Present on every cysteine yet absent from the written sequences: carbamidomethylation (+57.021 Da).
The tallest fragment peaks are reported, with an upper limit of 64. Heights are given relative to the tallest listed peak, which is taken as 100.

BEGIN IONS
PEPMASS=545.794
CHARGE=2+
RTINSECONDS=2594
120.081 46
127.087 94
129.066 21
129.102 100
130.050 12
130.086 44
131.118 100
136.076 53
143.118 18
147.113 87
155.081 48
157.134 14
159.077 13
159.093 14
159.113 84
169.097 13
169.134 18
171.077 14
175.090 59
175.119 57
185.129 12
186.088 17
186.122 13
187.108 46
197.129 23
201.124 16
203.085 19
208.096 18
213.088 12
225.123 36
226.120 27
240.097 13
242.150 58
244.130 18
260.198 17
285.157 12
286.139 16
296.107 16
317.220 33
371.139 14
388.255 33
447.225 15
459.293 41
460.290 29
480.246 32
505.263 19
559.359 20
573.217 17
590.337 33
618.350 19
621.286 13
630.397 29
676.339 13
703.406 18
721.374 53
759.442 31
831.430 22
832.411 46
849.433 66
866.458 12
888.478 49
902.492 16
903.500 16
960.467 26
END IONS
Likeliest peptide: LQQMMAAGIK
Match confidence: 99%
Mods: none
Formula: C46H83N13O13S2
Calculated monoisotopic mass: 1089.5675 Da
Bond coverage: 8 of 9
Residues the ladder does not order: L1-Q2
Matched peaks:
| m/z | ion |
|---|---|
| 129.102 | y1-H2O |
| 147.113 | y1 |
| 849.433 | y8 |
| 242.150 | b2 |
| 721.374 | y7 |
| 832.411 | y8-NH3 |
| 130.086 | y1-NH3 |
| 459.293 | y5 |
| 225.123 | b2-NH3 |
| 388.255 | y4 |
| 317.220 | y3 |
| 590.337 | y6 |
| 960.467 | y9-NH3 |
| 260.198 | y2 |

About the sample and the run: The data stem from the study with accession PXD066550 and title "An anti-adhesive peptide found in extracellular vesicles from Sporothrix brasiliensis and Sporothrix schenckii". The origin of the sample is Sporothrix sp. Proteolysis: trypsin. Fragmentation: HCD; instrument: Orbitrap Exploris 480.